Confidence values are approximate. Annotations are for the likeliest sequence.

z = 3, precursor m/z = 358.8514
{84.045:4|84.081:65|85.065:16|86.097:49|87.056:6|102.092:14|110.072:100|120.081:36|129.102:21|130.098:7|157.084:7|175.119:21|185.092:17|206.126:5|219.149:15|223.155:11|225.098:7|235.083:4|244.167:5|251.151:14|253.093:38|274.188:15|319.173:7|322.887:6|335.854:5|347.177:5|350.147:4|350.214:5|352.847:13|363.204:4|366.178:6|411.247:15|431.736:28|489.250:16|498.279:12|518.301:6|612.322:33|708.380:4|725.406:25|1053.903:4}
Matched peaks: 86.10 immonium L/I; 87.06 immonium N; 110.07 immonium H; 175.12 y1; 185.09 a2; 206.13 y3²⁺; 223.16 int. HL-CO; 225.10 int. SH; 251.15 int. HL; 253.09 int. DH; 274.19 y2; 350.15 b3; 352.85 parent-H2O³⁺; 363.20 y6²⁺; 366.18 int. DHL; 411.25 y3; 431.74 y7²⁺; 489.25 y8²⁺; 498.28 y4; 612.32 y5; 708.38 y6-NH3; 725.41 y6
Candidate peptides:
1) PDHLNSHVR (90%)
PTMs: none
Formula: C45H71N17O14
Calculated monoisotopic mass: 1073.5366 Da
Precursor mass error: -4.0 ppm
Matched intensity: 66%
Cleavages seen: 8 of 8
Protein: Myc-associated zinc finger protein (MAZ, P56270)
Location: 349-357
Species: Homo sapiens
Observed mass: 1073.532 Da

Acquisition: The material is from Homo sapiens. Sample details: treatment: SP1 motif DNA; method: label-free. Peptides were produced with trypsin as the protease. The technique used to fragment the peptides was HCD.